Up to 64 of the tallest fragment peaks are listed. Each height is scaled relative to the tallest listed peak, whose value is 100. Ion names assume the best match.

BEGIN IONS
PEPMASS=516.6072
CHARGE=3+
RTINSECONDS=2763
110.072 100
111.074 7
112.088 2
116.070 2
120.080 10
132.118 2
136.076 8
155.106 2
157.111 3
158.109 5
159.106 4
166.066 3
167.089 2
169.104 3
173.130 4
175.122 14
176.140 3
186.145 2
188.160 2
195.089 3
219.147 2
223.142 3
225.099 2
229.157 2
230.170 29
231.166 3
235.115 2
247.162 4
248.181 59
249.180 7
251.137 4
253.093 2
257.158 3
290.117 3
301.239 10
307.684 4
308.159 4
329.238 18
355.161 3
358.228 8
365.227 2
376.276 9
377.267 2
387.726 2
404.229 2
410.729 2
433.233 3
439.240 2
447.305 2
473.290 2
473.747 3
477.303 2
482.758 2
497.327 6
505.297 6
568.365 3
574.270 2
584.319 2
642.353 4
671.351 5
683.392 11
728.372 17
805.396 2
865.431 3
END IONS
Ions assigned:
175.122 y1 +R
584.319 y4 +YFV
671.351 y5 +S
728.372 y6 +G
865.431 y7 +H
329.238 b1 +[TMT6plex]-V
497.327 b3 +PA
568.365 b4 +A
683.392 b5 +D
410.729 b6²⁺ +H
439.240 b7²⁺ +G
482.758 b8²⁺ +S
157.111 y1-H2O
257.158 y2-NH3
404.229 y3-NH3
473.747 b8-H2O²⁺
167.089 int. HG-CO
195.089 int. HG
225.099 int. DH-CO
253.093 int. DH
355.161 int. PAAD
110.072 imm. H
112.088 imm. R-NH3
120.080 imm. F
136.076 imm. Y
230.170 intact tag
111.074 imm. H M+1
Proposed sequence: [TMT6plex]-VPAADHGSYFVR (secure, 99%)
Mods: a TMT 6/10/11-plex tag on the N-terminus
Precursor mass error: -6.3 ppm
Explained intensity: 59%
Cleavages seen: 8 of 11
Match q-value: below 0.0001
Protein's organism: Equus caballus

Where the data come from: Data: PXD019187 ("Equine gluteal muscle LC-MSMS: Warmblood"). The biological source of the sample is Equus caballus. Snap-frozen gluteal muscle in RIPA buffer; FASP trypsin digest; C18 desalting; TMT10 labelling, pooled; OFFGEL fractionation into 12 fractions; EASY-nLC 1200 C18 nano-LC; Q Exactive HF-X, top 20 HCD. Recorded for this sample: strain: Warmblood; material: gluteus medius muscle; mixed groups: myofibrillar myopathy and control horses in one TMT10 set; extract: RIPA buffer protein extract, tryptic peptides. Digested with trypsin.